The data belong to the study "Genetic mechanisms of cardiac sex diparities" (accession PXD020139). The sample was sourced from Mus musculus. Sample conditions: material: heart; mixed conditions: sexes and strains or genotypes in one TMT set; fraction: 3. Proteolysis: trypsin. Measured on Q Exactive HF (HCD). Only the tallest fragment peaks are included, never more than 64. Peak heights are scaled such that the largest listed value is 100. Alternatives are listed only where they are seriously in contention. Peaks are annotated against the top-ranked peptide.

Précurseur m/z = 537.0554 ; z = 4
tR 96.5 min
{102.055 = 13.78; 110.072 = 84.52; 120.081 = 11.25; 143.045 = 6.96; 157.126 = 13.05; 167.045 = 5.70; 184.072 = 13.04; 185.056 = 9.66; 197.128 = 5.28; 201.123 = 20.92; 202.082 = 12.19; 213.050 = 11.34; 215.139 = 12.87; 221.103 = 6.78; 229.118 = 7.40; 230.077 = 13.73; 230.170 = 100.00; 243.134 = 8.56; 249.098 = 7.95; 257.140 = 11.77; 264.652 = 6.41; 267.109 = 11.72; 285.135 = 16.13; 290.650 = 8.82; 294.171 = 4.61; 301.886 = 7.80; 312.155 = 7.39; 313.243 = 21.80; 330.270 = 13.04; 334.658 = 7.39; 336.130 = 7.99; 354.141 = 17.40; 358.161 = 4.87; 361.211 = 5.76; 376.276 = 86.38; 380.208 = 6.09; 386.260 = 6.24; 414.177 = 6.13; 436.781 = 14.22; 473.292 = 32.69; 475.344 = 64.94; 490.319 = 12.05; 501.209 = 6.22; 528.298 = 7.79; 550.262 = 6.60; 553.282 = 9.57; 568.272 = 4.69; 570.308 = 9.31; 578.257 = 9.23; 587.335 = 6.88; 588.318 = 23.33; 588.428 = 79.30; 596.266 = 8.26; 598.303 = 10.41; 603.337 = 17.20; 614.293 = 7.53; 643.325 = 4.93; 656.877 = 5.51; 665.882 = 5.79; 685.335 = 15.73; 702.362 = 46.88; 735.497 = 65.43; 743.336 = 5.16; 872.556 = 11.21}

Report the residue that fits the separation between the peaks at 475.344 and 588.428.
With a residue mass of 113.084, leucine or isoleucine (L/I) matches the gap of 113.084.

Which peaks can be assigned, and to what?
376.276 y1 +K(+229.16); 475.344 y2 +V; 588.428 y3 +L; 735.497 y4 +F; 872.556 y5 +H; 436.781 y5++; 665.882 y9++; 230.077 b2 +ND; 587.335 b3 +K(+229.16); 294.171 b3++; 702.362 b4 +D; 656.877 y9-H2O++; 213.050 b2-NH3; 570.308 b3-NH3; 685.335 b4-NH3; 202.082 a2; 201.123 int LS; 215.139 int IE-CO; 229.118 int DI; 243.134 int IE; 249.098 int EH-H2O; 257.140 int HF-CO; 267.109 int EH; 285.135 int HF; 336.130 int SEH-H2O; 354.141 int SEH; 358.161 int DIE; 414.177 int EHF; 473.292 int DK(+229.16); 501.209 int SEHF; 588.318 int DK(+229.16)D; 102.055 immonium E; 110.072 immonium H; 120.081 immonium F; 230.170 cleaved tag

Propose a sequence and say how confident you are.
NDK(+229.16)DIELSEHFLVK(+229.16)
Posterior probability: 99%

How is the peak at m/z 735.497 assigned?
The peak at m/z 735.497 is y4: the last 4 residues (FLVK), charge 1+.

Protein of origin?
Myomesin 2 (Myom2, Q14BI5), residues 1381 to 1394.

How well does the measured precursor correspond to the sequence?
The computed m/z is 537.0544; the error is therefore +1.9 ppm.

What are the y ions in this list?
y1, y2, y3, y4, y5 and y9.